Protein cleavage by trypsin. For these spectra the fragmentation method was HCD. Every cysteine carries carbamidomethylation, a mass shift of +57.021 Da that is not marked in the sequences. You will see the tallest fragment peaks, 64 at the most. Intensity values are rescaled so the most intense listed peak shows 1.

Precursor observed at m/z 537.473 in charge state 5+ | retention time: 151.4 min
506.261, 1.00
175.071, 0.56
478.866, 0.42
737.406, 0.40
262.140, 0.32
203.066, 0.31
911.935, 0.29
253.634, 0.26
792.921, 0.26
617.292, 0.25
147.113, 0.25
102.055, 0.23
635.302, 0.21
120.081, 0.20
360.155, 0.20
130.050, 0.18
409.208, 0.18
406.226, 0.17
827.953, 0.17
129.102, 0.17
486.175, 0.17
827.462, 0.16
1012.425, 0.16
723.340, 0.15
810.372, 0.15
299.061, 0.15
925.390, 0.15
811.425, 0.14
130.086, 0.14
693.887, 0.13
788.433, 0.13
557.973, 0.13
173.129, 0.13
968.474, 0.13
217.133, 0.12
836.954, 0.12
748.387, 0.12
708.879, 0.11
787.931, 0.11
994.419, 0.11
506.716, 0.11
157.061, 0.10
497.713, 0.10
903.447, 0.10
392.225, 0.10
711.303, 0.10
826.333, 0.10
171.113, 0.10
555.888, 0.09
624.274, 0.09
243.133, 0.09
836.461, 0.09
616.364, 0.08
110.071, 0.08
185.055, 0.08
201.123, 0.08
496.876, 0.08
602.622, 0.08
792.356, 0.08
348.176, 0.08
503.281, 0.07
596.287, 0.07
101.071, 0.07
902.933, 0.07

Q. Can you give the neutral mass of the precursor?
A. First m/z − 1.00728, then × 5: 2682.329 Da.

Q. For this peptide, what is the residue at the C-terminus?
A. It is lysine (K).

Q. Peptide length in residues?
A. The peptide is 24 residues long.

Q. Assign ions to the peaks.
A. {"Imm-Q": 101.071, "Imm-E": 102.055, "Imm-H": 110.071, "Imm-F": 120.081, "y1-18": 129.102, "y1-17": 130.086, "y1": 147.113, "a2": 175.071, "b2-18": 185.055, "b2": 203.066, "internal LE": 243.133, "y4^2": 253.634, "y2": 262.140, "internal PFD": 360.155, "y3": 409.208, "b10-18^2": 497.713, "y4": 506.261, "b10^2": 506.716, "y14^3": 557.973, "y5-18": 617.292, "y5": 635.302, "y11^2": 693.887, "b7": 711.303, "y12^2": 737.406, "y6": 748.387, "y13^2": 787.931, "y13^2 iso1": 788.433, "b8": 826.333, "y14^2": 836.461, "b17-18^2": 902.933, "b17^2": 911.935, "b9": 925.390, "b18^2": 968.474, "b10-18": 994.419, "b10": 1012.425}

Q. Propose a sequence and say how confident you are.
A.
#1 DSSGQHVDVSPTSQRLQLLEPFDK (0.99)